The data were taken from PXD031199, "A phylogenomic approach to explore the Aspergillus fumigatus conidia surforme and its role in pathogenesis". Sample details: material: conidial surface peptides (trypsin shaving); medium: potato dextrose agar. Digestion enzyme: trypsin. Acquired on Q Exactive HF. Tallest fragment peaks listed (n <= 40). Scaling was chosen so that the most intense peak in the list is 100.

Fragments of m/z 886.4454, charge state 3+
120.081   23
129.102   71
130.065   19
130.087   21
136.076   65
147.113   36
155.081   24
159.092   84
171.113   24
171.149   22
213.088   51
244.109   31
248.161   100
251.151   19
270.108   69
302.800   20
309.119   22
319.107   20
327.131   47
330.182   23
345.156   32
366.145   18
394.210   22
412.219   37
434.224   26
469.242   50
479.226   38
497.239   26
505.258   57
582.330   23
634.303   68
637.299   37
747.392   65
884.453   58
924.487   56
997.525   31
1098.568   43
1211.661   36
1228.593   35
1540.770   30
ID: IGPDGGLTGWYGNSALTLHLEAGETK
Reliability: 0.99
Modified residues: none | Elemental formula: C118H181N31O39 | Error: +0.4 ppm | Intensity explained: 76% | Bond coverage: 13 of 25 | Order not fixed by the main ion series: I1-G2, P3-G6, L7-Y11, G12-A15, G23-E24
Ion assignments: y1 (147.113), y2 (248.161), y4 (434.224), y5 (505.258), y6 (634.303), y7 (747.392), y8 (884.453), y9 (997.525), y10 (1098.568), y11 (1211.661), y15 (1540.770), b2 (171.113), b6 (497.239), y1-18 (129.102), y1-17 (130.087), b6-18 (479.226), a6 (469.242), GP internal (155.081), PD internal (213.088), GW internal (244.109), LH internal (251.151), GPD internal (270.108), GPDG internal (327.131), TGW internal (345.156), immonium Y (136.076), immonium W (159.092)